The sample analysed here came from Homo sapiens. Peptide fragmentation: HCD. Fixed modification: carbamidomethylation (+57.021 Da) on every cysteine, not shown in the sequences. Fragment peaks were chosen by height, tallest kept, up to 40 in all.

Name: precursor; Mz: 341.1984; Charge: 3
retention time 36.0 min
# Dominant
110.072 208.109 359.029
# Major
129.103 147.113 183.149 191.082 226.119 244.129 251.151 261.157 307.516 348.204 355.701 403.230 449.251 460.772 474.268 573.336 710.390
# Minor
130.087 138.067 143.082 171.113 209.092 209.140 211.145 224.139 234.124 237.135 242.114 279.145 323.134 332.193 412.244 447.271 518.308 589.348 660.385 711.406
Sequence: TPLHVAAANK 99%
Mods: none
Error: +1.7 ppm
Taxon: Homo sapiens
Measured neutral mass: 1020.573 Da
Fragment assignments: immonium H at 110.072, y1-H2O at 129.103, y1-NH3 at 130.087, internal AA at 143.082, y1 at 147.113, a2 at 171.113, internal PL-CO at 183.149, internal HV-CO at 209.140, internal PL at 211.145, internal HV at 237.135, y2-NH3 at 244.129, internal LH at 251.151, y2 at 261.157, y9³⁺ at 307.516, y3 at 332.193, internal PLH at 348.204, y7²⁺ at 355.701, y4 at 403.230, y8²⁺ at 412.244, internal PLHV at 447.271, b4 at 449.251, y9²⁺ at 460.772, y5 at 474.268, internal PLHVA at 518.308, y6 at 573.336, internal PLHVAA at 589.348, y7 at 710.390